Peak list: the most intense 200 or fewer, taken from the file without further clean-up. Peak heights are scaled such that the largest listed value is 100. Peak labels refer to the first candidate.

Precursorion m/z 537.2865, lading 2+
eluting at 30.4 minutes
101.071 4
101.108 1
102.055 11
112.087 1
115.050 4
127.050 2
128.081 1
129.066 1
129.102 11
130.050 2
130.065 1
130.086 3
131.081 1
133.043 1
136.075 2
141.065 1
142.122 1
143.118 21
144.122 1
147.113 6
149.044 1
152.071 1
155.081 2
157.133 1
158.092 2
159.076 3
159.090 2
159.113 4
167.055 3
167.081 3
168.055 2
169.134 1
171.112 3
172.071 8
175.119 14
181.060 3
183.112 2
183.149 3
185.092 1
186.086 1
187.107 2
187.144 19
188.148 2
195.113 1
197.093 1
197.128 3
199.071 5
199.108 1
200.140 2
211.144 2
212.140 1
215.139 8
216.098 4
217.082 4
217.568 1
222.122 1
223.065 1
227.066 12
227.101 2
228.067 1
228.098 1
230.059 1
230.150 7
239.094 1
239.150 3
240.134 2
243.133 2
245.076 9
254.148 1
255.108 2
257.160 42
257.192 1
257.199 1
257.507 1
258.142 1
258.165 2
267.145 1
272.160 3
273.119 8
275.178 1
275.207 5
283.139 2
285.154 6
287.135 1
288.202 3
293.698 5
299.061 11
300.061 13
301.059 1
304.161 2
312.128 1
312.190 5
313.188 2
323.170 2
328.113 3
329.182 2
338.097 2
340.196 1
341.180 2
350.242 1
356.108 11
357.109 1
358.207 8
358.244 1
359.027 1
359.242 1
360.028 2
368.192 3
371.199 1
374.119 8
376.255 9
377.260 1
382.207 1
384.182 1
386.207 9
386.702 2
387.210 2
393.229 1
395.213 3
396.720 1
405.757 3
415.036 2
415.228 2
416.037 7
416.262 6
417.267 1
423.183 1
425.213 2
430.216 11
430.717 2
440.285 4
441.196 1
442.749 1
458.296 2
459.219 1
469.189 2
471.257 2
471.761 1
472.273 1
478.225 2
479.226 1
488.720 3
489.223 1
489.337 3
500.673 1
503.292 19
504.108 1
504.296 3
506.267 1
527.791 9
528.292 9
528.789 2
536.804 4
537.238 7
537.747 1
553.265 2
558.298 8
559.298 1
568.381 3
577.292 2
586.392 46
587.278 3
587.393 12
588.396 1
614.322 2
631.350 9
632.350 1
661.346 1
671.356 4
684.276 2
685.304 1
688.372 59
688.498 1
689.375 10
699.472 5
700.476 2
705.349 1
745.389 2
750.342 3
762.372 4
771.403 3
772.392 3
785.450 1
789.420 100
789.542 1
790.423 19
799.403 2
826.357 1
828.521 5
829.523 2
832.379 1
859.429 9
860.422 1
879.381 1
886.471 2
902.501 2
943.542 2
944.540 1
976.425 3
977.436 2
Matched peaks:
101.07: imm. Q
112.09: imm. R-NH3
115.05: b2+
158.09: y1-NH3+
172.07: b3+
175.12: y1+
216.10: SGA internal
254.15: GIT-H2O internal
255.11: GQS-H2O internal
257.16: a4+
267.15: b4-H2O+
272.16: GIT internal
273.12: GQS internal
285.15: b4+
287.14: TGQ internal
288.20: y2+
329.18: GGIT internal
358.21: a5+
359.24: y3+
368.19: b5-H2O+
386.21: b5+
386.70: y8-NH3++
387.21: b5+ 13C
395.21: y8++
416.26: y4+
417.27: y4+ 13C
425.21: b6-H2O+
442.75: y9-H2O++
471.26: y10-H2O++
471.76: y10-H2O++ 13C
503.29: y5+
504.30: y5+ 13C
614.32: y6-NH3+
631.35: y6+
632.35: y6+ 13C
688.37: y7+
689.38: y7+ 13C
771.40: y8-H2O+
772.39: y8-NH3+
789.42: y8+
790.42: y8+ 13C
902.50: y9+
Ranked matches:
1. GGGITGQSGALR [99%]
Modifications: none
Calculated mass: 1072.5625 Da
Error: -3.8 ppm
Matched intensity: 42%
From protein: Small ribosomal subunit protein uS9c (AXG93_3437s1000, A0A176W0Q6)
Taxon: Marchantia polymorpha
Order not fixed by the main ion series: none

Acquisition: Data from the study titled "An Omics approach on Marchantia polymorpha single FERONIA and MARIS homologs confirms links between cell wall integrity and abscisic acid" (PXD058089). Taxon: Marchantia polymorpha. Digestion of the proteins employed trypsin. MS2 spectra: HCD, acquired on Q Exactive Plus.